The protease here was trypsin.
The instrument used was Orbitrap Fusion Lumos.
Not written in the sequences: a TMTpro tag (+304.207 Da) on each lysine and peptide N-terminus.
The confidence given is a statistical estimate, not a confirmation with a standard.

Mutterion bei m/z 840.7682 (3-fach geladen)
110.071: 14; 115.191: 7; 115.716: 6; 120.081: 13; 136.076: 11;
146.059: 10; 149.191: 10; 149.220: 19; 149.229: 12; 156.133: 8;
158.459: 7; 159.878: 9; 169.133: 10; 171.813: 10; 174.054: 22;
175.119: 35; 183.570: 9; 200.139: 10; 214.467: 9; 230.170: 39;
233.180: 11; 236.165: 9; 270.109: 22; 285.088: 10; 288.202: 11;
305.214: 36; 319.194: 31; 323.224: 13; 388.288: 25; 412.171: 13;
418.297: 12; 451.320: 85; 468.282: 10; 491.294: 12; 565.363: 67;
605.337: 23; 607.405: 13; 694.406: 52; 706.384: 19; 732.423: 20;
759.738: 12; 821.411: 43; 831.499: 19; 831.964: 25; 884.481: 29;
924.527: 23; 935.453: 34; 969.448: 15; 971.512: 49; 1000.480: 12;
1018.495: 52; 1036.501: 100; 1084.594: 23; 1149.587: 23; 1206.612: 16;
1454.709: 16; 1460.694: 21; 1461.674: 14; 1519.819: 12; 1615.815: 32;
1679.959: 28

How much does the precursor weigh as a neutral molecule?
2519.283 Da, obtained as 3 × (m/z − 1.00728).

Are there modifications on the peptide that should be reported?
Yes: oxidation to kynurenine on W13.

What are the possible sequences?
WNTDNTLGTEISW[Trp->Kynurenin]ENK
Confidence: 0.90

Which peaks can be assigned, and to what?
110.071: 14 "none"; 115.191: 7 "none"; 115.716: 6 "none"; 120.081: 13 "none"; 136.076: 11 "none";
146.059: 10 "none"; 149.191: 10 "none"; 149.220: 19 "none"; 149.229: 12 "none"; 156.133: 8 "none";
158.459: 7 "none"; 159.878: 9 "none"; 169.133: 10 "none"; 171.813: 10 "none"; 174.054: 22 "none";
175.119: 35 "none"; 183.570: 9 "none"; 200.139: 10 "none"; 214.467: 9 "none"; 230.170: 39 "none";
233.180: 11 "none"; 236.165: 9 "none"; 270.109: 22 "none"; 285.088: 10 "none"; 288.202: 11 "none";
305.214: 36 "tag ion"; 319.194: 31 "none"; 323.224: 13 "none"; 388.288: 25 "none"; 412.171: 13 "none";
418.297: 12 "none"; 451.320: 85 "y1"; 468.282: 10 "none"; 491.294: 12 "b1"; 565.363: 67 "y2";
605.337: 23 "b2"; 607.405: 13 "none"; 694.406: 52 "y3"; 706.384: 19 "b3"; 732.423: 20 "none";
759.738: 12 "none"; 821.411: 43 "b4"; 831.499: 19 "none"; 831.964: 25 "none"; 884.481: 29 "y4";
924.527: 23 "none"; 935.453: 34 "b5"; 969.448: 15 "none"; 971.512: 49 "y5"; 1000.480: 12 "none";
1018.495: 52 "b6-H2O"; 1036.501: 100 "b6"; 1084.594: 23 "y6"; 1149.587: 23 "b7"; 1206.612: 16 "b8";
1454.709: 16 "none"; 1460.694: 21 "none"; 1461.674: 14 "none"; 1519.819: 12 "none"; 1615.815: 32 "none";
1679.959: 28 "none"

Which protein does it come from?
Non-selective voltage-gated ion channel VDAC3 (Vdac3, Q60931), residues 75 to 90.

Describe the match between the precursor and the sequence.
Compared with the calculated m/z (840.7669), the error amounts to +1.5 ppm.

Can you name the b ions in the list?
b1, b2, b3, b4, b5, b6, b7 and b8.

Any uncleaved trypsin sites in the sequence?
Zero.